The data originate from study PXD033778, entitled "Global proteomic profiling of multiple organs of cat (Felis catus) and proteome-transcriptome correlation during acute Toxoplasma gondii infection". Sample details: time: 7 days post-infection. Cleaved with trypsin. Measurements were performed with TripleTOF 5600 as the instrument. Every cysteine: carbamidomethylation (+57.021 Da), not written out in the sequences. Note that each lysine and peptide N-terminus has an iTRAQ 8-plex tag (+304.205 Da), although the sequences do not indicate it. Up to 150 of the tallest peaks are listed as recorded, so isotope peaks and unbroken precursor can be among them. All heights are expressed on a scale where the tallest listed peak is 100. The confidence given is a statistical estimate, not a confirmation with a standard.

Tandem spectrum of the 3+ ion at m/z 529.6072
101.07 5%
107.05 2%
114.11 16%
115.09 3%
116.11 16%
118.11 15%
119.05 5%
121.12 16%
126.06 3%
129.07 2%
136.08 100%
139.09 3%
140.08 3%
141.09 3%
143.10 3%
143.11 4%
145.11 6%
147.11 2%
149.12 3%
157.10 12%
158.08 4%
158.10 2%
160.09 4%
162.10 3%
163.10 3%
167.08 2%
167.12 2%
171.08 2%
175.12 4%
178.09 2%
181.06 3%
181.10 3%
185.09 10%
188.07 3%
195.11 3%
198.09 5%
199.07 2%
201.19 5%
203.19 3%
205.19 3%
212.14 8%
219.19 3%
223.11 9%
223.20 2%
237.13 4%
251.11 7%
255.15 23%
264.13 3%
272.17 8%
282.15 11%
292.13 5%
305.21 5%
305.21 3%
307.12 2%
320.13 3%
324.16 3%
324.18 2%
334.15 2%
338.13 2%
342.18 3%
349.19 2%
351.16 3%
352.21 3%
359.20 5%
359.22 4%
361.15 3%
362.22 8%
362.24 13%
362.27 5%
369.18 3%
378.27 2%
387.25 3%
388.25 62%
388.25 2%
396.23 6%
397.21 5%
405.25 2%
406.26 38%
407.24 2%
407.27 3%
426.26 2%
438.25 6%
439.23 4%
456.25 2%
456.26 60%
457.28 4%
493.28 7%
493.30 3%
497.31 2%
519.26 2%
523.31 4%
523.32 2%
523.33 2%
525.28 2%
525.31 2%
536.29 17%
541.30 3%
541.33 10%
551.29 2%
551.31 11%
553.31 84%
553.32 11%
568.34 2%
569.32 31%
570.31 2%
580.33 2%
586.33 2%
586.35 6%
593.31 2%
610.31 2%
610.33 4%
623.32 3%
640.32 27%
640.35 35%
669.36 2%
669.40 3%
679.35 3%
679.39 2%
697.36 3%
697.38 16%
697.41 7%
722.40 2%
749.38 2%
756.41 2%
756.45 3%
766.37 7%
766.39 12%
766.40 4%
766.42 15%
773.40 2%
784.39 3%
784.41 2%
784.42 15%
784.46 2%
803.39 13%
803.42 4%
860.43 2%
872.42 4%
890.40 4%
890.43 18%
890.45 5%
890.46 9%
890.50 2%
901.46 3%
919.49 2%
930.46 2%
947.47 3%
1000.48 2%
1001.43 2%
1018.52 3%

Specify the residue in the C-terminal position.
Residue: arginine (R).

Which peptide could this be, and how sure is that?
TYQSYSPPSPR (confidence 0.99)

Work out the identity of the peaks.
immonium Y 136.08, y5 553.31, y4 456.26, b1 406.26, b2 569.32, y2-NH3 255.15, y8 890.43, y5-NH3 536.29, reporter ion 121.12, b3 697.38, reporter ion 116.11, reporter ion 114.11, reporter ion 118.11, b4 784.42, y7 803.39, int(SP-CO) 157.10, b2-H2O 551.31, int(SP) 185.09, a2 541.33, y2 272.17, y4-H2O 438.25, int(YQ) 292.13, y3 359.20, whole tag 305.21, b4-H2O 766.40, y8-H2O 872.42, y1 175.12, y4-NH3 439.23, y6-NH3 623.32, int(PP) 195.11, y3-NH3 342.18, a3 669.40, int(YQ-CO) 264.13, b5 947.47, int(SPPS) 369.18, int(SP-CO) isotope 158.10, a1 378.27, y9-H2O 1000.48, int(SP-H2O) 167.08, b5-NH3 930.46

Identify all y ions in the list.
y1, y2, y3, y4, y5, y7 and y8.

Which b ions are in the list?
b1, b2, b3, b4 and b5.

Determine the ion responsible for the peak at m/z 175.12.
That's y1 at m/z 175.12, in other words the last residue (R), charge 1+.

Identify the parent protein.
Scavenger receptor cysteine-rich domain-containing protein DMBT1 (DMBT1, A0ABI7X740), residues 2130 to 2140.